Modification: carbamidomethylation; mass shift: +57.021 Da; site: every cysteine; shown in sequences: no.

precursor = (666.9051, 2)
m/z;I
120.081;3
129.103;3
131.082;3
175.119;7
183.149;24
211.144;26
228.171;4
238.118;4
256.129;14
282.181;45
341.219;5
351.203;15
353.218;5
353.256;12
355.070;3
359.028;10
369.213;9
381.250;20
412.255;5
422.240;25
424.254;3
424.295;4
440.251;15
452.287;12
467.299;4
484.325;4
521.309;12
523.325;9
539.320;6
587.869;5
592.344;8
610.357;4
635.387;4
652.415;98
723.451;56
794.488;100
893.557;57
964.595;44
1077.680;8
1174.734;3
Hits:
1. SAPLAVAAPAPVLR [secure, 99%]
Elemental formula: C61H105N17O16
Calculated mass: 1331.7925 Da
Precursor error: +2.3 ppm
Share of listed intensity explained: 94%
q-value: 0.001
Protein match: Ccp84Ae (Ccp84Ae, O97062)
Neutral mass: 1331.796 Da
Residues whose order the peaks leave open: S1-A2, P9-A10, P11-L13
Ion assignments: 794.49 y8+; 652.42 y6+; 893.56 y9+; 723.45 y7+; 282.18 internal APL; 964.60 y10+; 211.14 internal PL; 422.24 b5-H2O+; 183.15 internal PL-CO; 381.25 internal PLAV; 440.25 b5+; 351.20 b4-H2O+; 256.13 b3+; 452.29 internal PLAVA; 521.31 b6-H2O+; 369.21 b4+; 523.33 internal PLAVAA; 1077.68 y11+; 592.34 b7-H2O+; 175.12 y1+; 539.32 b6+; 341.22 a4+; 412.26 a5+; 353.22 internal APLA; 587.87 y12++; 238.12 b3-H2O+; 484.33 y4+; 467.30 y4-NH3+; 635.39 y6-NH3+; 610.36 b7+; 1174.73 y12+; 131.08 a2+

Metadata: The sample analysed here came from Drosophila melanogaster. The study asks how the Drosophila endopeptidase Neprilysin 4 (Nep4) regulates SERCA-inhibitory Sarcolamban micropeptides, and through them muscle contraction and heart function. In this dataset, anti-GFP pull-downs from third instar larvae expressing GFP-tagged Nep4 in muscle were run to find interaction partners. Label-free quantification was planned against GFP-only control genotypes. Recorded for this sample: material: third instar larvae; genotype: mef2-Gal4 > UAS-Nep4A::roGFP (muscle overexpression of GFP-tagged Nep4); treatment: bait: Nep4A::roGFP; extract: anti-GFP pull-down, on-bead tryptic digest. Proteolysis was carried out with trypsin. Instrument | Q Exactive.